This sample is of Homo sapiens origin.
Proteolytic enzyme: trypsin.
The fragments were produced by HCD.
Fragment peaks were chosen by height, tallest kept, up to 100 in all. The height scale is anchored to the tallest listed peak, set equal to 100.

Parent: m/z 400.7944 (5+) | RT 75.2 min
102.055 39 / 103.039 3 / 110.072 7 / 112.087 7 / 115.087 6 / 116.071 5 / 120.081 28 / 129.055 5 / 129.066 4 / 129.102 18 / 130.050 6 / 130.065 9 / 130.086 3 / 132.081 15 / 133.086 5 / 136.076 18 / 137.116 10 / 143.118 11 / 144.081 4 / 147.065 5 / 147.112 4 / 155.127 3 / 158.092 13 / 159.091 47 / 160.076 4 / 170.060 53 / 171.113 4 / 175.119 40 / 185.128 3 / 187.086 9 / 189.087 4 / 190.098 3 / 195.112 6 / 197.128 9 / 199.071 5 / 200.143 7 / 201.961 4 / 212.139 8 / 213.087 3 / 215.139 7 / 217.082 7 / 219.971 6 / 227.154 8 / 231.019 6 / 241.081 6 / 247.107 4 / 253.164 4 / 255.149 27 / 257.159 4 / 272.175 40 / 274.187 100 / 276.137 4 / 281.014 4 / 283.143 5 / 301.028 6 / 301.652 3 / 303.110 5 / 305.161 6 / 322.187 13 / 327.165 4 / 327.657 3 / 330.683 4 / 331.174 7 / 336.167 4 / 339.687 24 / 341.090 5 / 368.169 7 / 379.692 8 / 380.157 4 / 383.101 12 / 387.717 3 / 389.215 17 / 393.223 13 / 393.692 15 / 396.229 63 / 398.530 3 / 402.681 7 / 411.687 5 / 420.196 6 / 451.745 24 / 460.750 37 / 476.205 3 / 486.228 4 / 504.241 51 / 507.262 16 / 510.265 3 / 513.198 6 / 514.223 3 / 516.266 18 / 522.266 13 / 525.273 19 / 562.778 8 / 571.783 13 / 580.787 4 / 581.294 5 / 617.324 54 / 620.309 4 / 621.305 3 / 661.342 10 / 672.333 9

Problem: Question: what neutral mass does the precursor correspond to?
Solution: 1998.936 Da; that is (m/z − 1.00728) times 5.

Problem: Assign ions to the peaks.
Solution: 175.119: y1 | 322.187: y2 | 393.223: y3 | 522.266: y4 | 339.687: y5++ | 396.229: y6++ | 460.750: y7++ | 525.273: y8++ | 276.137: b2 | 620.309: b5 | 368.169: b6++ | 411.687: b7++ | 476.205: b8++ | 158.092: y1-NH3 | 305.161: y2-NH3 | 661.342: y5-NH3 | 330.683: y5-H2O++ | 331.174: y5-NH3++ | 387.717: y6-NH3++ | 451.745: y7-H2O++ | 516.266: y8-H2O++ | 580.787: y9-H2O++ | 212.139: b2-CH4SO | 301.652: b5-H2O++ | 402.681: b7-H2O++ | 102.055: imm E | 112.087: imm R-NH3 | 120.081: imm F | 581.294: y9-H2O++ isotope

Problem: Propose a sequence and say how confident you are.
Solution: KM[+15.9949]KDTDSEEEIREAFR
Confidence: 99%

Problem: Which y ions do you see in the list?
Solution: y1, y2, y3, y4, y5, y6, y7 and y8.